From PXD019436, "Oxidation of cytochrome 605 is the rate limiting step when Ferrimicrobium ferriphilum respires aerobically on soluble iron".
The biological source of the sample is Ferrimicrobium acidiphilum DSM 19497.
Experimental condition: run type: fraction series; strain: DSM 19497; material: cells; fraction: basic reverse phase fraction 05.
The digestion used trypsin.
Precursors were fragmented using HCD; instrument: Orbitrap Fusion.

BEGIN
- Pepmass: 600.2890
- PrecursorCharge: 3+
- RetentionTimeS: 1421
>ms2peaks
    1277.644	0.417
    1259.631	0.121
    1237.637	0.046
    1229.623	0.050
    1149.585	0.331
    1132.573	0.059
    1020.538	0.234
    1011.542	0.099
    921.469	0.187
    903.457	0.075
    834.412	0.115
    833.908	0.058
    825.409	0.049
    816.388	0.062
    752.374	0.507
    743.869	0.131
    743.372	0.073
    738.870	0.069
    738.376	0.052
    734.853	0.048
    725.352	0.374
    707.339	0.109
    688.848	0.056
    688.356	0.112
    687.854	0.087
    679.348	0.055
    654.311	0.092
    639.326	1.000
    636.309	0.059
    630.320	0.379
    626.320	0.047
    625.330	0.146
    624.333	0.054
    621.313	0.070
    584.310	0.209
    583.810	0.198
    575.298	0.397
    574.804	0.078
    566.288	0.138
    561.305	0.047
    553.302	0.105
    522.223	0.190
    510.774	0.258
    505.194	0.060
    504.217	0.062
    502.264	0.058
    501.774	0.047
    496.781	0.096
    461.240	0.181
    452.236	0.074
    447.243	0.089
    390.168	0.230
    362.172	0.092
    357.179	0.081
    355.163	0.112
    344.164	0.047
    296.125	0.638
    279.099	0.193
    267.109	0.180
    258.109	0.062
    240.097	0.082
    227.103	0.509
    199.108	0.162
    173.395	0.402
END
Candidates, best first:
1. EHHLHAPVVEQPEYN, probability 99%
Modified residues: none
Calculated mass: 1797.8434 Da
Bonds covered: 10 of 14
Protein: L-glyceraldehyde 3-phosphate reductase (gpr1, A0A0D8FWV0)
Position in protein: 170-184
Protein's organism: Ferrimicrobium acidiphilum
Measured neutral mass: 1797.845 Da
Order not fixed by the main ion series: E1-H2, H3-H5, P7-V8
Peak annotations: 199.108 (int(PE-CO)), 227.103 (int(PE)), 240.097 (int(EQ-H2O)), 258.109 (int(EQ)), 267.109 (b2), 279.099 (y2-NH3), 296.125 (y2), 355.163 (int(EQP)), 357.179 (int(VEQ)), 390.168 (int(PEY)), 452.236 (b8-H2O 2+), 461.240 (b8 2+), 501.774 (b9-H2O 2+), 504.217 (y4-H2O), 505.194 (y4-NH3), 510.774 (b9 2+), 522.223 (y4), 553.302 (int(PVVEQ)), 566.288 (b10-H2O 2+), 575.298 (b10 2+), 626.320 (a5), 630.320 (b11-H2O 2+), 636.309 (b5-H2O), 639.326 (b11 2+), 654.311 (b5), 679.348 (b12-NH3 2+), 687.854 (b12 2+), 688.356 (b12 2+ M+1), 707.339 (b6-H2O), 725.352 (b6), 743.372 (b13-H2O 2+), 743.869 (b13-NH3 2+), 752.374 (b13 2+), 833.908 (b14 2+), 834.412 (b14 2+ M+1), 903.457 (b8-H2O), 921.469 (b8), 1020.538 (b9), 1149.585 (b10), 1259.631 (b11-H2O), 1277.644 (b11)